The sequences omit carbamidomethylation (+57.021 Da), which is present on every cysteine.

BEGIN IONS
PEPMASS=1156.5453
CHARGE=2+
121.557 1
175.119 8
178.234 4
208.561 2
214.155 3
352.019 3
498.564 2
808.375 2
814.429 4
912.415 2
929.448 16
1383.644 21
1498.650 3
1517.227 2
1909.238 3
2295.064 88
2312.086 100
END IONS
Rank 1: QLPFRGDDGIFEEEFIEDR - tentative
Neutral mass: 2311.076 Da
Peaks accounted for: 175.12 (y1); 214.16 (a2); 808.38 (y6); 814.43 (b7); 912.42 (b8-17); 929.45 (b8); 1383.64 (y11); 1498.65 (y12); 2312.09 (parent)

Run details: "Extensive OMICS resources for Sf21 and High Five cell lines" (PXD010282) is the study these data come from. Organisms in this study: Spodoptera frugiperda and Trichoplusia ni. Sample details: strain: High Five; material: cells; extract: tryptic peptides, high pH reversed-phase prefractionated; method: MaxQuant Andromeda peak list, HCD FTMS. Protease: trypsin. These are deconvoluted peaks, so an ion of higher charge, the precursor included, can appear at its 1+ m/z.